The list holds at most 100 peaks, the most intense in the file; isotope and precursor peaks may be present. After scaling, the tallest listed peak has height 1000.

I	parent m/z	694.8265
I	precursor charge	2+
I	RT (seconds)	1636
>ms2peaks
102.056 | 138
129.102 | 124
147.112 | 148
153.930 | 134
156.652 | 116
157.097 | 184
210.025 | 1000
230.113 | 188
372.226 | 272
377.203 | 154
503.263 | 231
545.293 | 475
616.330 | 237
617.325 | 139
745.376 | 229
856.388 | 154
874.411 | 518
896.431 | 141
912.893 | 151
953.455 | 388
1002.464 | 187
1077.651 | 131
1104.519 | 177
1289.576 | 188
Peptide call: VGETQEEAPATEK - 90%
Modifications: none
Formula: C57H93N15O25
Backbone bonds with an ion: 9 of 12
Order taken from the database: E3-T4, P9-A10, T11-E12
Peaks accounted for: y1 = 147.112, y3 = 377.203, y5 = 545.293, y6 = 616.330, y7 = 745.376, y8 = 874.411, y9 = 1002.464, y12 = 1289.576, b2 = 157.097, y8-H2O = 856.388, a2 = 129.102, int. TQ = 230.113, imm. E = 102.056

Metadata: Proteins were digested with trypsin. Spectra from Q Exactive, fragmentation method HCD.